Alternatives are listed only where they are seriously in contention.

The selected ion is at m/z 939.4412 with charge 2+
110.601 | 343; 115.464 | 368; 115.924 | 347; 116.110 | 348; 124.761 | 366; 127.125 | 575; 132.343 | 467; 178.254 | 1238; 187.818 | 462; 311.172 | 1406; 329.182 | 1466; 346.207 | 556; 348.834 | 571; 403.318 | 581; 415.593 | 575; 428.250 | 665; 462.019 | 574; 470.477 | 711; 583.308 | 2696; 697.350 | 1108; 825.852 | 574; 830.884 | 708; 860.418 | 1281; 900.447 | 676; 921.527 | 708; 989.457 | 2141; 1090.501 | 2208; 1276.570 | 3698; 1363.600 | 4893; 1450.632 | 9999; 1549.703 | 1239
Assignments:
583.308	y5
697.350	y6 +N
860.418	y7 +Y
989.457	y8 +E
1090.501	y9 +T
1276.570	y11 +GE
1363.600	y12 +S
1450.632	y13 +S
1549.703	y14 +V
329.182	b3 +ISQ
428.250	b4 +V
311.172	b3-H2O
Ranking:
  ISQVSSGETEYNPTEAR(+10.01), probability 99%
Calculated monoisotopic mass: 1876.8678 Da; Matched intensity: 75%; Taxon: Homo sapiens

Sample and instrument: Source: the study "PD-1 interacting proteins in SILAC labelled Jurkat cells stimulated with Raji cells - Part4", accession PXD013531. Species of origin: Homo sapiens. Sample details: strain: Jurkat T cells with heavy-labelled Raji B cells; material: PD-1-OST affinity-purified complexes from cell lysate; extract: Strep-Tactin affinity purification. Peptides were produced with trypsin as the protease. Acquisition instrument: Orbitrap Fusion Lumos. These are deconvoluted peaks, so an ion of higher charge, the precursor included, can appear at its 1+ m/z.